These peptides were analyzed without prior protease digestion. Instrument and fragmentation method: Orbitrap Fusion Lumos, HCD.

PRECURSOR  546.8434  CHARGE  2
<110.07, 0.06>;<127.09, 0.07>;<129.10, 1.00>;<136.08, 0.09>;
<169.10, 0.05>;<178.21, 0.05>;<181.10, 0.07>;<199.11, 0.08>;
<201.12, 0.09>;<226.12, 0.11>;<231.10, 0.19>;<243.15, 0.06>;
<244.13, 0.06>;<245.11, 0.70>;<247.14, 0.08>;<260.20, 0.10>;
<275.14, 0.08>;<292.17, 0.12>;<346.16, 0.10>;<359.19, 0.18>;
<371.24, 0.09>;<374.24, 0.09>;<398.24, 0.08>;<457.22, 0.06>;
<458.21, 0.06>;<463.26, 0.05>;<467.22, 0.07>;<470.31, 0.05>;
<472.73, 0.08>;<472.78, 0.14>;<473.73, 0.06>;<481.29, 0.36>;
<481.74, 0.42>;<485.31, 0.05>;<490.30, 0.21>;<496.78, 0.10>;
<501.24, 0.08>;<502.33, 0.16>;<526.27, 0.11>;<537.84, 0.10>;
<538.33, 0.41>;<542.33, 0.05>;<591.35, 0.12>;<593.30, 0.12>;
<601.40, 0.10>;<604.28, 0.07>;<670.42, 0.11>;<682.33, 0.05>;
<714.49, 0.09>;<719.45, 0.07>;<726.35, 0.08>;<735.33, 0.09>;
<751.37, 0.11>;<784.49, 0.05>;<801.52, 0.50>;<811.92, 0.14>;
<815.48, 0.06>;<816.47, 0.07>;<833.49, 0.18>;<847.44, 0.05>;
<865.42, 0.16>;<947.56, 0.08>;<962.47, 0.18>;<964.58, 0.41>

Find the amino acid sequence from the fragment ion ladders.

The precursor's neutral mass is 1091.672 Da, given m/z 546.8434 and charge 2+.

y series read C-terminus first; origin at water plus a proton (19.018):
y2 260.20: +241.18 = a gap that fits K + L/I (order open)
y3 374.24: +114.04 = N
y4 502.33: +128.09 = K
y5 601.40: +99.07 = V
y6 714.49: +113.09 = L/I
y7 801.52: +87.03 = S
y8 964.58: +163.06 = Y
The whole peptide (MH+) lies 128.10 above the last y ion, matching K

Start at 1.007 (a proton) and follow the b series from the N-terminus:
b2 292.17: +291.16 = a gap that fits K + Y (order open)
b ion 591.35: +299.18 = a gap that fits L/I + W (order open)
b ion 719.45: +128.10 = K
b ion 833.49: +114.04 = N
Last b -> MH+ - H2O (whole peptide): 241.18 = a gap that fits K + L/I (order open)

Reading, N- to C-terminus: KYSLVKN{241.18} (unresolved stretches are given as masses). L is written for L/I.

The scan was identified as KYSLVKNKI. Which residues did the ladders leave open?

241.18: KI, 241.179 by calculation
The whole peptide comes to 1091.670 Da, against 1091.672 measured.

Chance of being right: 99%
Matched peaks: 136.08 = Y immonium | 260.20 = y(2) | 275.14 = b(2)-NH3 | 292.17 = b(2) | 371.24 = internal KNK | 374.24 = y(3) | 463.26 = internal YSLV | 470.31 = internal VKNK | 472.78 = b(8)-NH3++ | 481.29 = b(8)++ | 485.31 = y(4)-NH3 | 502.33 = y(4) | 537.84 = precursor-H2O++ | 538.33 = precursor-NH3++ | 591.35 = b(5) | 601.40 = y(5) | 714.49 = y(6) | 719.45 = b(6) | 784.49 = y(7)-NH3 | 801.52 = y(7) | 815.48 = b(7)-H2O | 816.47 = b(7)-NH3 | 833.49 = b(7) | 947.56 = y(8)-NH3 | 964.58 = y(8)
Further peaks fit a co-eluting peptide: MPNGTPHPTAA (2+, m/z 547.26): 359.19 = y(4) | 593.30 = y(6) | 735.33 = b(7) | 751.37 = y(8) | 865.42 = y(9) | 962.47 = y(10)